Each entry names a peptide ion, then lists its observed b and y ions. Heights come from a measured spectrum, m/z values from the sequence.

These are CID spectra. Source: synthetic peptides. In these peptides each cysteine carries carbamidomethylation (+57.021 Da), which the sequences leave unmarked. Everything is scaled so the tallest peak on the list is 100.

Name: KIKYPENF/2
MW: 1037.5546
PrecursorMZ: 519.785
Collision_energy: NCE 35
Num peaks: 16
166.086 7 y1+
242.186 17 b2+
280.129 35 y2+
370.281 31 b3+
380.224 14 b6++
409.172 10 y3+
437.245 68 b7++
455.737 25 y7++
506.225 100 y4+
533.345 28 b4+
630.397 4 b5+
669.288 46 y5+
759.440 45 b6+
797.383 79 y6+
873.483 11 b7+
910.467 94 y7+

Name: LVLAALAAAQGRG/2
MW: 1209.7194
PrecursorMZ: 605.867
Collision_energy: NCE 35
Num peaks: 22
213.160 1 b2+
289.162 8 y3+
326.244 1 b3+
397.281 3 b4+
417.220 12 y4+
468.318 5 b5+
488.258 17 y5+
499.791 2 y11++
549.325 2 y12++
559.295 17 y6+
568.351 100 b12++
581.402 9 b6+
630.332 12 y7+
652.439 12 b7+
723.476 16 b8+
743.416 6 y8+
794.513 15 b9+
814.453 4 y9+
885.490 3 y10+
922.572 8 b10+
979.594 4 b11+
998.574 3 y11+

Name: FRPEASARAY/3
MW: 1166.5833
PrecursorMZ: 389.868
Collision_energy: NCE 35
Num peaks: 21
182.081 7 y1+
240.632 2 y4++
253.118 3 y2+
265.640 3 b4++
284.148 21 y5++
301.158 24 b5++
304.177 4 b2+
319.666 4 y6++
344.674 18 b6++
380.193 14 b7++
384.188 100 y7++
409.219 5 y3+
432.714 7 y8++
458.243 3 b8++
480.257 13 y4+
493.762 12 b9++
510.765 3 y9++
530.272 5 b4+
567.289 15 y5+
601.309 10 b5+
638.326 2 y6+

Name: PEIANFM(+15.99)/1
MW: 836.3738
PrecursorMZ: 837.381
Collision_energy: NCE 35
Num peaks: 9
313.122 20 y2+
340.187 13 b3+
411.224 16 b4+
427.165 16 y3+
498.202 24 y4+
525.267 33 b5+
611.286 29 y5+
672.335 100 b6+
740.328 2 y6+

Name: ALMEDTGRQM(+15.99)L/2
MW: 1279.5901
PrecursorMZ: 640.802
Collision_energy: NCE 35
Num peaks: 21
185.128 1 b2+
279.137 9 y2+
316.169 5 b3+
407.196 7 y3+
445.212 9 b4+
483.221 9 y8++
501.737 12 b9++
548.742 71 y9++
560.238 12 b5+
563.297 10 y4+
575.255 100 b10++
605.284 4 y10++
620.318 27 y5+
661.286 8 b6+
718.308 4 b7+
721.366 24 y6+
836.393 32 y7+
874.409 24 b8+
965.436 25 y8+
1002.467 20 b9+
1096.476 11 y9+

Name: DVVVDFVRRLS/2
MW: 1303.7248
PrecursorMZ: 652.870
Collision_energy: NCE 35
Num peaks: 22
215.103 8 b2+
219.134 2 y2+
314.171 13 b3+
315.706 1 y5++
375.235 5 y3+
389.240 100 y6++
413.239 3 b4+
446.754 4 y7++
496.288 6 y8++
528.266 3 b5+
531.336 1 y4+
543.806 29 b9++
545.822 8 y9++
595.356 70 y10++
600.348 11 b10++
630.405 2 y5+
675.335 2 b6+
774.403 1 b7+
777.473 5 y6+
892.500 3 y7+
930.504 4 b8+
991.568 1 y8+

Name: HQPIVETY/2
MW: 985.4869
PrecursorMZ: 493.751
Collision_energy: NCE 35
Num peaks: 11
182.081 51 y1+
266.125 2 b2+
283.129 47 y2+
352.690 2 b6++
403.214 49 b7++
412.171 28 y3+
476.262 65 b4+
511.240 15 y4+
575.330 53 b5+
704.373 71 b6+
805.420 100 b7+

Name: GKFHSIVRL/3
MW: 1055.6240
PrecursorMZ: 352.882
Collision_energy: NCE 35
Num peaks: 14
186.124 22 b2+
250.681 2 y4++
279.145 17 b5++
288.203 4 y2+
294.197 9 y5++
333.192 4 b3+
335.687 33 b6++
362.727 9 y6++
387.271 67 y3+
436.261 100 y7++
463.272 11 b8++
470.251 22 b4+
500.355 28 y4+
587.388 33 y5+

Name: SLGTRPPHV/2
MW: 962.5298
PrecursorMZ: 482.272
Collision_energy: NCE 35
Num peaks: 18
201.123 12 b2+
255.145 4 y2+
258.145 2 b3+
352.198 2 y3+
353.703 1 y6++
355.203 2 b7++
359.193 3 b4+
382.214 18 y7++
423.733 100 b8++
438.756 8 y8++
449.251 33 y4+
515.294 34 b5+
605.352 6 y5+
612.346 1 b6+
706.399 5 y6+
709.399 1 b7+
763.421 66 y7+
846.458 3 b8+

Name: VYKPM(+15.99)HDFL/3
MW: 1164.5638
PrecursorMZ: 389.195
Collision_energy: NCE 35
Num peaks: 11
132.102 19 y1+
263.139 12 b2+
279.170 6 y2+
318.165 2 b5++
444.208 36 b7++
452.223 36 y7++
517.742 100 b8++
533.755 87 y8++
678.292 1 y5+
772.381 12 b6+
775.344 3 y6+

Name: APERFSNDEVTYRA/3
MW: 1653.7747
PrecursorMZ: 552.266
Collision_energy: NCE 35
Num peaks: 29
246.156 2 y2+
255.637 3 y4++
298.140 3 b3+
305.171 5 y5++
344.674 2 b6++
401.696 4 b7++
409.219 21 y3+
427.206 2 y7++
454.241 5 b4+
459.209 34 b8++
484.228 3 y8++
510.267 100 y4+
523.731 79 b9++
527.744 7 y9++
573.265 35 b10++
601.309 5 b5+
609.336 41 y5+
623.789 11 b11++
679.328 4 y11++
688.341 5 b6+
705.320 4 b12++
738.378 9 y6+
743.850 14 y12++
783.371 2 b13++
792.376 8 y13++
802.384 4 b7+
853.405 4 y7+
917.411 5 b8+
1046.454 11 b9+

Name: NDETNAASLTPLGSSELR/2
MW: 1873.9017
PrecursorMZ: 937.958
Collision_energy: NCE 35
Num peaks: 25
460.167 2 b4+
504.278 4 y4+
574.210 1 b5+
591.310 4 y5+
645.247 8 b6+
648.331 13 y6+
716.285 8 b7+
761.415 1 y7+
803.317 4 b8+
823.423 3 y16++
858.468 100 y8+
880.937 10 y17++
916.401 13 b9+
959.516 67 y9+
1017.448 25 b10+
1072.600 16 y10+
1159.632 38 y11+
1227.585 5 b12+
1230.669 19 y12+
1284.607 2 b13+
1301.706 5 y13+
1371.639 2 b14+
1415.749 4 y14+
1516.797 2 y15+
1700.797 2 b17+

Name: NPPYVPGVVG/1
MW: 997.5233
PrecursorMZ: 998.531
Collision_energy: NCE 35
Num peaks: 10
428.250 48 y5+
472.219 6 b4+
527.319 10 y6+
571.287 97 b5+
668.340 3 b6+
725.362 5 b7+
787.435 31 y8+
824.430 100 b8+
884.488 92 y9+
923.499 88 b9+

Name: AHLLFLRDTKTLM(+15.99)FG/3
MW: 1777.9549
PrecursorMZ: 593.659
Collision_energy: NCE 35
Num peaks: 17
209.103 14 b2+
223.108 3 y2+
322.187 9 b3+
370.143 2 y3+
426.266 2 b7++
435.271 3 b4+
483.227 2 y4+
542.776 2 y9++
582.340 41 b5+
584.275 5 y5+
648.875 1 b11++
672.853 8 y11++
705.417 2 b12++
729.395 36 y12++
778.935 8 b13++
785.937 100 y13++
813.417 2 y7+